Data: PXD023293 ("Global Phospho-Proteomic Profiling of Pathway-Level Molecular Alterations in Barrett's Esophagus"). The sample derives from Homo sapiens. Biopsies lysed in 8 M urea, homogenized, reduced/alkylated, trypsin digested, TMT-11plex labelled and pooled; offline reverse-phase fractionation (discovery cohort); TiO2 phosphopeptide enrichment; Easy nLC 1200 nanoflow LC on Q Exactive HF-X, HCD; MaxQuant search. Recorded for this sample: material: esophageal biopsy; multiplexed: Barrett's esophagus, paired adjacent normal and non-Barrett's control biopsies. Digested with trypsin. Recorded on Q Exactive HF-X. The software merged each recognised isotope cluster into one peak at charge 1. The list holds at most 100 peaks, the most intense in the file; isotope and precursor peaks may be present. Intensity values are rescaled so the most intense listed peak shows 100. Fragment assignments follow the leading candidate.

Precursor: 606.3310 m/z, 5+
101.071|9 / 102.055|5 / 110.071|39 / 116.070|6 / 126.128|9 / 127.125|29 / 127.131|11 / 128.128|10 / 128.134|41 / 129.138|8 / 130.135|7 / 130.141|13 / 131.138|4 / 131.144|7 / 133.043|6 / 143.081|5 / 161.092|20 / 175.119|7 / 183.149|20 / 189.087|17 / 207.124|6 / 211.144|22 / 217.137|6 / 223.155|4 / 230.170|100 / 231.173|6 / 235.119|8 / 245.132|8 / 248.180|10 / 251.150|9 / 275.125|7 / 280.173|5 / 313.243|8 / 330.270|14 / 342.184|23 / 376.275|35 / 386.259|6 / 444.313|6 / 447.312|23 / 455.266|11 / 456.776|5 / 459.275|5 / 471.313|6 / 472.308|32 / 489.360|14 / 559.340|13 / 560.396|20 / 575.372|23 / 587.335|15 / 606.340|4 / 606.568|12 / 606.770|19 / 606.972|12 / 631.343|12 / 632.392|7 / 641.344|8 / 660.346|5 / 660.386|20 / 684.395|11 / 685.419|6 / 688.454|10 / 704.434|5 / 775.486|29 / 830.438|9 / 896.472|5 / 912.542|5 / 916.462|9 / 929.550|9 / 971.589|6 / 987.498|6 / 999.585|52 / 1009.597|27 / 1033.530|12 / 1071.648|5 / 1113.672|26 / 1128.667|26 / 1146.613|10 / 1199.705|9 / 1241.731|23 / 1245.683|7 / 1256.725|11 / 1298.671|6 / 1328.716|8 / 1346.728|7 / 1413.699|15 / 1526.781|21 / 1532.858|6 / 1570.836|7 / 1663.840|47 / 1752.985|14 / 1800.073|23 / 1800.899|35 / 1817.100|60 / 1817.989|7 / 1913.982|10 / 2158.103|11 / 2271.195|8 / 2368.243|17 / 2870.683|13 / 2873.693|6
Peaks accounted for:
y1 +K[TMT6plex] 376.275
y2 +L 489.360
y3 +A 560.396
y4 +Q 688.454
y5 +S 775.486
y6 +H 912.542
y6²⁺ 456.776
y7 +P 1009.597
y9 +EC[Carbamidomethyl] 1298.671
y10 +D 1413.699
y11 +L 1526.781
y12 +H 1663.840
y13 +H 1800.899
y14 +I 1913.982
y16 +MI 2158.103
y17 +L 2271.195
y18 +P 2368.243
b2 +TS 189.087
b4 +NK[TMT6plex] 660.386
a2 161.092
a4 632.392
PLM internal 342.184
PLMI internal 455.266
SNK[TMT6plex] internal 559.340
imm(Q) 101.071
imm(E) 102.055
imm(H) 110.071
imm(C(cam)) 133.043
whole tag 230.170
reporter 126.128
reporter 127.125
reporter 127.131
reporter 128.128
reporter 128.134
reporter 129.138
reporter 130.135
reporter 130.141
reporter 131.138
reporter 131.144
whole tag 13C 231.173
Suggested sequence: TSNK[TMT6plex]PLMIIHHLDEC[Carbamidomethyl]PHSQALK[TMT6plex] [very high, 99%]
Monoisotopic mass: 3026.6200 Da; Intensity explained: 50%; Cleavages seen: 17 of 21; Organism: Homo sapiens; Precursor neutral mass: 3026.619 Da; Residues the ladder does not order: T1-S2, N3-K4, M7-I8, E14-C15